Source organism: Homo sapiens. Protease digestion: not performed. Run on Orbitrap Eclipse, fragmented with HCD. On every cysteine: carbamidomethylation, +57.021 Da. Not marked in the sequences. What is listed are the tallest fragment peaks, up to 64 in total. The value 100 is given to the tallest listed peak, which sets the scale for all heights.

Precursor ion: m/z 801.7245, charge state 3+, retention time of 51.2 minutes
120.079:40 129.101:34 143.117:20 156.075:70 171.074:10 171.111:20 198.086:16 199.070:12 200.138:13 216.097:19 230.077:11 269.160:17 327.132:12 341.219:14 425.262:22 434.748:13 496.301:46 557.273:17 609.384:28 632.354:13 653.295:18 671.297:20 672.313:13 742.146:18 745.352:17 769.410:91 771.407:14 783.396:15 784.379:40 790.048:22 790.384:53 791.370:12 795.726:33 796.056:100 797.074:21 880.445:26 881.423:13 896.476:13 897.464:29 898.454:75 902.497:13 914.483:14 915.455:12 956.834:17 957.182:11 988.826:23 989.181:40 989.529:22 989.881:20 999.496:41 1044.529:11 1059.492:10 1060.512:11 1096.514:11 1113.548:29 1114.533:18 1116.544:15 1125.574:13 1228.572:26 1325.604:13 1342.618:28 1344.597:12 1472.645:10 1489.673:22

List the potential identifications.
{"QSETKNLLFNDNTECLARLH": "very high"}

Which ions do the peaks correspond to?
y1	156.075
y2	269.160
y3	425.262
y4	496.301
y5	609.384
y6	769.410
y7	898.454
y8	999.496
y9	1113.548
y9^2	557.273
y10	1228.572
y11	1342.618
y12	1489.673
y12^2	745.352
y15^2	915.455
b2	216.097
b8	914.483
y7-18	880.445
y7-17	881.423
y9-17	1096.514
y11-17	1325.604
y12-17	1472.645
b2-18	198.086
b2-17	199.070
b3-18	327.132
b6-17	671.297
b7-18	783.396
b7-17	784.379
b8-18	896.476
b8-17	897.464
b9-17	1044.529
b18-17^2	1059.492
parent-18^3	795.726
parent-17^3	796.056
int. ND	230.077
int. NLL	341.219
Imm-F	120.079